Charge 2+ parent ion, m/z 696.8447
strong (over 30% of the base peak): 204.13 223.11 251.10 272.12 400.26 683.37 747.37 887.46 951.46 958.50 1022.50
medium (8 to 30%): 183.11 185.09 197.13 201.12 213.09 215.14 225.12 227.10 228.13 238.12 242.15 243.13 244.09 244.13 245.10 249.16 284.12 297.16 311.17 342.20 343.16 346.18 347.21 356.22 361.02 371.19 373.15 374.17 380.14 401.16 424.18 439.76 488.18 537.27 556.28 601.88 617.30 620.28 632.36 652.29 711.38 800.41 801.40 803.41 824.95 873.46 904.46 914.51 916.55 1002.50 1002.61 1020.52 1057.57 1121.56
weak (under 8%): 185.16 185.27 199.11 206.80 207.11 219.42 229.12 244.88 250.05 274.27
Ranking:
1. DGVVAGFPM[+15.9949]QDIK, 90%
Modified residues: oxidation on M9; Molecular formula: C61H97N15O20S; Calculated monoisotopic mass: 1391.6755 Da; Intensity explained: 37%; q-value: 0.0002; Observed mass: 1391.675 Da
Matched peaks:
mz,ion
747.37,y6
951.46,y8
1022.50,y9
1121.56,y10
272.12,b3
371.19,b4
683.37,y6-CH4SO
887.46,y8-CH4SO
958.50,y9-CH4SO
1057.57,y10-CH4SO
244.13,a3
228.13,internal VAG
373.15,internal PM[+15.9949]Q
488.18,internal PM[+15.9949]QD

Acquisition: Sample: Chlorobaculum tepidum TLS. Experimental condition: material: whole cell lysate; time: 20 hours post incubation. Digestion of the proteins employed trypsin. The fragments were produced by HCD.